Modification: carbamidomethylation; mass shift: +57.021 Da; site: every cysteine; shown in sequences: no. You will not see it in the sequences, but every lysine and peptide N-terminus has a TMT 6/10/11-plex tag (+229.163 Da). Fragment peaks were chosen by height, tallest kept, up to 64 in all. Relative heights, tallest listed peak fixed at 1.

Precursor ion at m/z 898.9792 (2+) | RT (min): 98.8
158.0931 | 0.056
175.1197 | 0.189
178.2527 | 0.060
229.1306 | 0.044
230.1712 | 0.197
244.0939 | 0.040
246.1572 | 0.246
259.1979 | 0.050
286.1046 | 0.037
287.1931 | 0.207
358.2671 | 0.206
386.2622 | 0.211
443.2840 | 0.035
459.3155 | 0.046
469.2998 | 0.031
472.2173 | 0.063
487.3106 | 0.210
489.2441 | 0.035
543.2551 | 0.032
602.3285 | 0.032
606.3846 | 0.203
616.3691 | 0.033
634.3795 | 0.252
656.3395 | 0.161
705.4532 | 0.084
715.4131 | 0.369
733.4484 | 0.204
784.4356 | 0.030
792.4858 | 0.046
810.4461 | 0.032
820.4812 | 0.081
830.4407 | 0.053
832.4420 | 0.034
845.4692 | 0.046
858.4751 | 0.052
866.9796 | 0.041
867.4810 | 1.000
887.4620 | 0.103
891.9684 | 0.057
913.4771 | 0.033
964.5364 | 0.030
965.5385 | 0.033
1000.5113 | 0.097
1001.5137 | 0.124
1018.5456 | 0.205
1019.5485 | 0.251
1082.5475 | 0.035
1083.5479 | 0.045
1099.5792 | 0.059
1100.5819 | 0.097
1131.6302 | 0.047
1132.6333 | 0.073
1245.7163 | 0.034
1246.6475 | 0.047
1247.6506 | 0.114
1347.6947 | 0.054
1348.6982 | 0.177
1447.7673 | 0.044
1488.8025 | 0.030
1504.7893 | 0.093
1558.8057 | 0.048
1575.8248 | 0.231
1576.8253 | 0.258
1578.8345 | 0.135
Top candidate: GVTFVSM(+15.99)DLLNEAR
Confidence: firm, 99%
Modified residues: oxidation on M7
Formula: C75[13C]4H130N19[15N]O25S
Precursor error: +5.4 ppm
Intensity explained: 56%
Bond coverage: 12 of 13
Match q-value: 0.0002
Neutral mass: 1795.944 Da
Ion assignments:
158.09 y1-NH3
175.12 y1
229.13 y2-NH3
230.17 cleaved tag
246.16 y2
259.20 a1
287.19 b1
358.27 a2
386.26 b2
459.32 a3
469.30 b3-H2O
472.22 y4-NH3
487.31 b3
489.24 y4
602.33 y5
606.38 a4
616.37 b4-H2O
634.38 b4
705.45 a5
715.41 y6
733.45 b5
792.49 a6
820.48 b6
830.44 y7
866.98 p-CH4SO(2+)
913.48 y8-CH4SO
1000.51 y9-CH4SO
1018.55 b8-CH4SO
1019.55 b8-CH4SO isotope
1082.55 b8
1083.55 b8 isotope
1099.58 y10-CH4SO
1131.63 b9-CH4SO
1246.65 y11-CH4SO
1347.69 y12-CH4SO

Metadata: The biological source of the sample is Desulfitobacterium hafniense DCB-2. Desulfitobacterium hafniense strain DCB-2 was grown in six conditions (pyruvate fermentation and five respiratory combinations of electron donors: pyruvate, lactate, H2; and acceptors: fumarate, the organohalide 3-chloro-4-hydroxyphenylacetate) to identify proteins linked to each energy metabolism. Triplicate cultures (18 samples) were split over two TMT10plex sets with a pooled bridge channel, each set fractionated into 12 OFF-Gel fractions. Recorded for this sample: strain: DCB-2; material: cells; extract: OFF-Gel peptide fraction; fraction: 02. Digestion was done with trypsin. The measurements used Orbitrap Fusion Lumos as the mass spectrometer and HCD for fragmentation.